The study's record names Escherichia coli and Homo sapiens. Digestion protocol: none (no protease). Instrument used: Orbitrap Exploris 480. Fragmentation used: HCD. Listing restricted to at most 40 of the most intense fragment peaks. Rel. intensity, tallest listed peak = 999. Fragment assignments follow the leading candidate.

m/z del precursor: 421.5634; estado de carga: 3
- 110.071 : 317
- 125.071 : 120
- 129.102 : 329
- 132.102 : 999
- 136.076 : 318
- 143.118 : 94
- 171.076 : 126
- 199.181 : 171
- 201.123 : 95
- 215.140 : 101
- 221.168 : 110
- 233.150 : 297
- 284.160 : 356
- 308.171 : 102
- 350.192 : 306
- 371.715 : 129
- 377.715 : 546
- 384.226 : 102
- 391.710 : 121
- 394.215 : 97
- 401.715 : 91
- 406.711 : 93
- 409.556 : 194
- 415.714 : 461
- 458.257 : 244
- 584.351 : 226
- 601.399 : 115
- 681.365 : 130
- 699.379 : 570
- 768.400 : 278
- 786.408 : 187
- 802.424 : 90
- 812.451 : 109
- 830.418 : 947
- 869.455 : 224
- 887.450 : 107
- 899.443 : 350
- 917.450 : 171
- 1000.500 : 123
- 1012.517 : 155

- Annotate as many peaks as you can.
  132.102 (y1+ +L); 233.150 (y2+ +T); 584.351 (b5+); 699.379 (b6+ +D); 350.192 (b6++); 830.418 (b7+ +M); 415.714 (b7++); 215.140 (y2-H2O+); 681.365 (b6-H2O+); 406.711 (b7-H2O++); 1012.517 (b9-H2O+); 802.424 (a7+); 201.123 (internal IS)

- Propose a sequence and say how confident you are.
  RKALDDMISTL (almost certain)

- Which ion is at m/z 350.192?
  m/z 350.192 represents b6++, namely the first 6 residues (RKALDD), charge 2+.

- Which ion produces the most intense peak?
  m/z 132.102 is labelled y1+, which refers to the last residue (L), charge 1+.